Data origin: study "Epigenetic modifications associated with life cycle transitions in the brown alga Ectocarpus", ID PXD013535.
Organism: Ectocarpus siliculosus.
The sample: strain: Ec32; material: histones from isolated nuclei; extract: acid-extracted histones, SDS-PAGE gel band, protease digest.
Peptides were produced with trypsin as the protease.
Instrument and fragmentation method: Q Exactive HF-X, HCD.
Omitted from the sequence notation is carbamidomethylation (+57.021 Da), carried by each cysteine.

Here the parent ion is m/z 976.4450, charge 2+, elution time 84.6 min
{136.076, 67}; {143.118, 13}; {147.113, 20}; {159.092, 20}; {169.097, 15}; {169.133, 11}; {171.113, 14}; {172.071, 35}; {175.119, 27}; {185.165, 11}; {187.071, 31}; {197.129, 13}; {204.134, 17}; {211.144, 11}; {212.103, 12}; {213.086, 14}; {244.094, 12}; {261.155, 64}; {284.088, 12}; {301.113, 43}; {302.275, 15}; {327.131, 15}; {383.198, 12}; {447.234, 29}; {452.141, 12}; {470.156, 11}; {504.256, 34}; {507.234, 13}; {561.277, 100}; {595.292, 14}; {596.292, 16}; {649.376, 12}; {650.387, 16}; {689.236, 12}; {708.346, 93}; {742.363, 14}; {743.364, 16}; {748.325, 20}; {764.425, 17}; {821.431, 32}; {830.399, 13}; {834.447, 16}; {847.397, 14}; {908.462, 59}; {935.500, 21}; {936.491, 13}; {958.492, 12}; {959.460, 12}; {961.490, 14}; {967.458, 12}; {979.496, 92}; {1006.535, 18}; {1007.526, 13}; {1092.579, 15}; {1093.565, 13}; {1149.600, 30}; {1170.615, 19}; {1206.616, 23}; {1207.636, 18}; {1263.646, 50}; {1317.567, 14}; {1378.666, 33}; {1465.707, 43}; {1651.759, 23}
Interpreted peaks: 147.113: y1, 204.134: y2, 261.155: y3, 447.234: y4, 504.256: y5, 561.277: y6, 708.346: y7, 821.431: y8, 908.462: y9, 979.496: y10, 1092.579: y11, 1149.600: y12, 1206.616: y13, 1263.646: y14, 1378.666: y15, 1465.707: y16, 1651.759: y18, 172.071: b2, 301.113: b3, 689.236: b7, 961.490: y10-H2O, 284.088: b3-NH3, 470.156: b5-NH3, 143.118: int. GI-CO, 171.113: int. GI, 187.071: int. GE, 244.094: int. GEG, 159.092: imm W
Interpretation: NGEGESDGGGIASLFGGWGGK - 0.99
Modifications: none | Molecular formula: C83H122N24O31 | Monoisotopic mass: 1950.8708 Da | Bond coverage: 18 of 20 | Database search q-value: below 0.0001 | Protein match: ZNF598/HEL2 PAH domain-containing protein (Esi_0638_0005, D7G5E7)